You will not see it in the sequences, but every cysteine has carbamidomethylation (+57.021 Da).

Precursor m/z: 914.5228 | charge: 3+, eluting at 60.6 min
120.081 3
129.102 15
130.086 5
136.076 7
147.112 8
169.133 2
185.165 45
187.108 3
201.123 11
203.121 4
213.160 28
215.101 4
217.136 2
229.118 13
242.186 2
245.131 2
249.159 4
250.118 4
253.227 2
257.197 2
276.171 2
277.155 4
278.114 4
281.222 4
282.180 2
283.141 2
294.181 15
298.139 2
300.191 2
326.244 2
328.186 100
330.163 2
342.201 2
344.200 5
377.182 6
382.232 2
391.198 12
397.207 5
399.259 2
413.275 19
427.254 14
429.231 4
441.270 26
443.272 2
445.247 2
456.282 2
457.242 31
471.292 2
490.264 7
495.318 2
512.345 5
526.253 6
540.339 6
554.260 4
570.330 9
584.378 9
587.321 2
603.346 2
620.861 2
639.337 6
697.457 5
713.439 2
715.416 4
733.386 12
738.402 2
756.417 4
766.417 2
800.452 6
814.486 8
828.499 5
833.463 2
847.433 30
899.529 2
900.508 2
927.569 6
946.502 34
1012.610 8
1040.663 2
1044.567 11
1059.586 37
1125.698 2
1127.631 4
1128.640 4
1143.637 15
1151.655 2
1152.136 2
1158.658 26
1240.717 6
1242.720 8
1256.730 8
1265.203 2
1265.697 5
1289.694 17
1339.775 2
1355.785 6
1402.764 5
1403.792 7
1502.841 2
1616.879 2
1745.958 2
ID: IVDLVSELKKDVLMVLVNYIYFK
Match confidence: confident, 99%
Theoretical neutral mass: 2740.5489 Da
Precursor mass error: -0.8 ppm
Explained intensity: 76%
Cleavages seen: 18 of 22
From protein: Kallistatin (SERPINA4, P29622)
Explained peaks: [(120.081, "immonium F"), (129.102, "y1-H2O"), (130.086, "y1-NH3"), (136.076, "immonium Y"), (147.112, "y1"), (185.165, "a2"), (187.108, "int(VS)"), (201.123, "int(DL-CO)"), (213.160, "b2"), (215.101, "int(VD)"), (217.136, "int(LM-CO)"), (229.118, "int(DL)"), (242.186, "int(LK)"), (245.131, "int(LM)"), (250.118, "int(NY-CO)"), (257.197, "int(KK)"), (276.171, "y2-H2O"), (277.155, "y2-NH3"), (278.114, "int(NY)"), (294.181, "y2"), (300.191, "a3"), (328.186, "b3"), (330.163, "int(SEL)"), (344.200, "int(VLM)"), (377.182, "int(VNY)"), (391.198, "int(NYI)"), (413.275, "a4"), (427.254, "int(VDLV)"), (429.231, "int(LVSE)"), (441.270, "b4"), (456.282, "int(KDVL)"), (457.242, "y3"), (471.292, "int(KKDV)"), (490.264, "int(LVNY)"), (512.345, "a5"), (540.339, "b5"), (554.260, "int(NYIY)"), (570.330, "y4"), (620.861, "b11²⁺"), (733.386, "y5"), (738.402, "b7-H2O"), (756.417, "b7"), (847.433, "y6"), (946.502, "y7"), (1059.586, "y8"), (1125.698, "b10"), (1158.658, "y9"), (1240.717, "b11"), (1265.203, "y21²⁺"), (1265.697, "y21²⁺ isotope"), (1289.694, "y10"), (1339.775, "b12"), (1402.764, "y11"), (1616.879, "y13")]

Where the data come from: Species: Homo sapiens. For digestion, trypsin was used. Fragmentation mode: HCD.